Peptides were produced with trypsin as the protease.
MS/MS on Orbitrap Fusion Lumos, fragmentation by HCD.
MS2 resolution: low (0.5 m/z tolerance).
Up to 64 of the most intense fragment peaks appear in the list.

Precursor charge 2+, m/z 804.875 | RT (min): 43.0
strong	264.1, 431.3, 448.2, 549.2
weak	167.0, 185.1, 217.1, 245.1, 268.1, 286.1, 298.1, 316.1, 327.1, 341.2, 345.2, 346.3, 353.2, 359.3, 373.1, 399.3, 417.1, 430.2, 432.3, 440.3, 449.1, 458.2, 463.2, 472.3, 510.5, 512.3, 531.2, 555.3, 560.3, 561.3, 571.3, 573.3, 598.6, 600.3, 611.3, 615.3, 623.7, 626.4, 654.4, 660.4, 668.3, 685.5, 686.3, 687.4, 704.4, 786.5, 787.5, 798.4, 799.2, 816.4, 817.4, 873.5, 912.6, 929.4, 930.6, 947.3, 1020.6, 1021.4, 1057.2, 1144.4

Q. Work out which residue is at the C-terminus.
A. Asparagine, N.

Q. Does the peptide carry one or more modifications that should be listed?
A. No.

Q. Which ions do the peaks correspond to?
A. 217.1: b2; 264.1: y2; 327.1: b4-H2O; 345.2: b4; 430.2: y4-H2O or a5; 440.3: b5-H2O; 448.2: y4; 449.1: y4 13C; 458.2: b5; 531.2: y5-H2O; 549.2: y5; 561.3: a6; 571.3: b6-H2O; 798.4: b8-H2O; 816.4: b8; 929.4: b9-H2O; 1020.6: y9

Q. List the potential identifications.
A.
#1 SEAGLMNLMLTPSMN (confident)

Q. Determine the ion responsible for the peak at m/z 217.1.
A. At m/z 217.1: b2, corresponding to the first 2 residues (SE), charge 1+.

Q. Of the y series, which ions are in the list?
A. y2, y4, y5 and y9.

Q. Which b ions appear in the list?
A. b2, b4, b5 and b8.